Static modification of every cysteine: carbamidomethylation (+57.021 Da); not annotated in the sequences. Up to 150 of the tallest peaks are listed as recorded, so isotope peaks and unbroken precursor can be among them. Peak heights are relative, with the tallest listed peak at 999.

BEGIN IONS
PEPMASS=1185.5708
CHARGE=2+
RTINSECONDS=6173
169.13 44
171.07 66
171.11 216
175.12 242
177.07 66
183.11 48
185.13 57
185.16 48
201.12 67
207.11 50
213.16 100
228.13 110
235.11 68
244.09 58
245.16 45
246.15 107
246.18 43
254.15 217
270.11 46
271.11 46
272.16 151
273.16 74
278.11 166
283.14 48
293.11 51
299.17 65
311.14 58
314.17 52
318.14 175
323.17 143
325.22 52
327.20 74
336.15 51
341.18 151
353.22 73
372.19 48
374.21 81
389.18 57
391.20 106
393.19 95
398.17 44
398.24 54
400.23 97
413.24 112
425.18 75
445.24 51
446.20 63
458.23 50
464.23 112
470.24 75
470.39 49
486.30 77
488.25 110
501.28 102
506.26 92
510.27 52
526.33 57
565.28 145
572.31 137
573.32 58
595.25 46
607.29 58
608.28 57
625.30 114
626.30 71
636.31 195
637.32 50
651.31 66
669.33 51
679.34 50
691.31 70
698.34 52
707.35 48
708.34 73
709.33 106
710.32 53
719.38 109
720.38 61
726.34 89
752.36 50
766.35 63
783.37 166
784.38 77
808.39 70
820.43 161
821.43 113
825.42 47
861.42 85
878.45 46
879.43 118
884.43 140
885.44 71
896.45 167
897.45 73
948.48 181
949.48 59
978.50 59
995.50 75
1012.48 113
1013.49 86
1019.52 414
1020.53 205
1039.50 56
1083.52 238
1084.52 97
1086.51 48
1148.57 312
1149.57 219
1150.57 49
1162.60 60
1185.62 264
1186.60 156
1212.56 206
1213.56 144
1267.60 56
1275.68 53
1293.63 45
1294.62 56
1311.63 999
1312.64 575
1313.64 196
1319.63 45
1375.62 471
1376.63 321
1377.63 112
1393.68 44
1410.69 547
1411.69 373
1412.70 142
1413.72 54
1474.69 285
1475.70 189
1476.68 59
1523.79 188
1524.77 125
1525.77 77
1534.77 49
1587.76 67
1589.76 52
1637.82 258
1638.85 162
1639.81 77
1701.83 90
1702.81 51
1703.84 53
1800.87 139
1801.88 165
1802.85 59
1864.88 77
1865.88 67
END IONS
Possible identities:
  AVTSFYNLVYEAQTFATAM(ox)AR, confident
Modifications: oxidation on M19; Precursor error: -3.9 ppm; Matched intensity: 67%; Bond coverage: 18 of 20; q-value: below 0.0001
What each peak is:
ion	m/z
y1	175.12
y2	246.15
y3	393.19
y4	464.23
y5	565.28
y6	636.31
y8	884.43
y9	1012.48
y10	1083.52
y11	1212.56
y12	1375.62
y13	1474.69
y15	1701.83
y16	1864.88
b2	171.11
b3	272.16
b5	506.26
b6	669.33
b7	783.37
b8	896.45
b9	995.50
b14	1587.76
y4-CH4SO	400.23
y5-CH4SO	501.28
y6-CH4SO	572.31
y7-CH4SO	719.38
y8-CH4SO	820.43
y9-CH4SO	948.48
y10-CH4SO	1019.52
y11-CH4SO	1148.57
y12-CH4SO	1311.63
y13-CH4SO	1410.69
y15-CH4SO	1637.82
y16-CH4SO	1800.87
b3-H2O	254.15
b4-H2O	341.18
b5-H2O	488.25
b6-H2O	651.31
b7-NH3	766.35
b8-NH3	879.43
b9-NH3	978.50
int(TSF-H2O)	318.14
int(NLV)	327.20
int(TSF)	336.15
int(YNL)	391.20
int(SFY)	398.17
int(FYN)	425.18
y6-CH4SO isotope	573.32
y6 isotope	637.32
y7-CH4SO isotope	720.38
b7 isotope	784.38
y8-CH4SO isotope	821.43
y8 isotope	885.44
b8 isotope	897.45
y9 isotope	1013.49
y10-CH4SO isotope	1020.53
y10 isotope	1084.52
y11-CH4SO isotope	1149.57
y11-CH4SO 2nd isotope	1150.57
y11 isotope	1213.56
y12-CH4SO isotope	1312.64
y12-CH4SO 2nd isotope	1313.64
y12 isotope	1376.63
y12 2nd isotope	1377.63
y13-CH4SO isotope	1411.69
y13-CH4SO 2nd isotope	1412.70
y13 isotope	1475.70
y16-CH4SO isotope	1801.88
y16 isotope	1865.88

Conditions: The origin of the sample is Nitrospira moscoviensis. Recorded for this sample: run type: fraction series; strain: M-1; genome: NZ_CP011801.1; material: cells; medium: NOB mineral salts medium with nitrite; setting: membrane bioreactor, steady state; extract: soluble protein fraction, high pH reversed-phase fractionated; fraction: high pH fraction 8. The protease used was trypsin. The peptides were measured on Q Exactive.